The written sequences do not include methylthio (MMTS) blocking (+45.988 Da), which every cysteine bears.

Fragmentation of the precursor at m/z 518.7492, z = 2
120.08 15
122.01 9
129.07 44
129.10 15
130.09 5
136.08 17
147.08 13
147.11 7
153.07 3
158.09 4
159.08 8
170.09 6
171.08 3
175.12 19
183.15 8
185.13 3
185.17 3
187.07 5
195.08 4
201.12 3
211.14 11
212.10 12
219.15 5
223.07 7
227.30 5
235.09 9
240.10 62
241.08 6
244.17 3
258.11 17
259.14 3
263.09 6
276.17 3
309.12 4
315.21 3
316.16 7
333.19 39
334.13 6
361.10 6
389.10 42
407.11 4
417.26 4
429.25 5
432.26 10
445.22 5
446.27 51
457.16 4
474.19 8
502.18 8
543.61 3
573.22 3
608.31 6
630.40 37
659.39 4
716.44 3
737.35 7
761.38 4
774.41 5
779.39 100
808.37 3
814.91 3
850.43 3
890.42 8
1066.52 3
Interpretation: EQCLALGTR
ID confidence: confident
Elemental formula: C41H73N13O14S2
Calculated mass: 1035.4841 Da
Matched intensity: 62%
Cleavages seen: 6 of 8
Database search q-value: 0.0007
Measured neutral mass: 1035.484 Da
Labelled peaks:
120.08 15 ?
122.01 9 ?
129.07 44 ?
129.10 15 ?
130.09 5 ?
136.08 17 ?
147.08 13 ?
147.11 7 ?
153.07 3 ?
158.09 4 y1-NH3+
159.08 8 GT internal
170.09 6 ?
171.08 3 ?
175.12 19 y1+
183.15 8 ?
185.13 3 LA internal
185.17 3 ?
187.07 5 ?
195.08 4 ?
201.12 3 ?
211.14 11 ?
212.10 12 ?
219.15 5 ?
223.07 7 ?
227.30 5 ?
235.09 9 CL-CO internal
240.10 62 b2-H2O+
241.08 6 b2-NH3+
244.17 3 ?
258.11 17 b2+
259.14 3 y2-NH3+
263.09 6 CL internal
276.17 3 y2+
309.12 4 ?
315.21 3 ?
316.16 7 y3-NH3+
333.19 39 y3+
334.13 6 CLA internal
361.10 6 ?
389.10 42 b3-H2O+
407.11 4 b3+
417.26 4 ?
429.25 5 y4-NH3+
432.26 10 ?
445.22 5 y8-H2O++
446.27 51 y4+
457.16 4 ?
474.19 8 ?
502.18 8 b4-H2O+
543.61 3 ?
573.22 3 b5-H2O+
608.31 6 ?
630.40 37 y6+
659.39 4 ?
716.44 3 ?
737.35 7 ?
761.38 4 y7-H2O+
774.41 5 ?
779.39 100 y7+
808.37 3 ?
814.91 3 ?
850.43 3 ?
890.42 8 y8-NH3+
1066.52 3 ?

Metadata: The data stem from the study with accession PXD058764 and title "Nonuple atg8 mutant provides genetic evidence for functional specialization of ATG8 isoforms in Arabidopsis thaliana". Material from Arabidopsis thaliana was analysed. Sample details: strain: Col-0; material: seedlings, 7-day-old; extract: streptavidin pull-down of biotinylated proteins, on-bead trypsin digest. Cleaved with trypsin. Mass spectrometer Orbitrap Exploris 480, fragmentation HCD.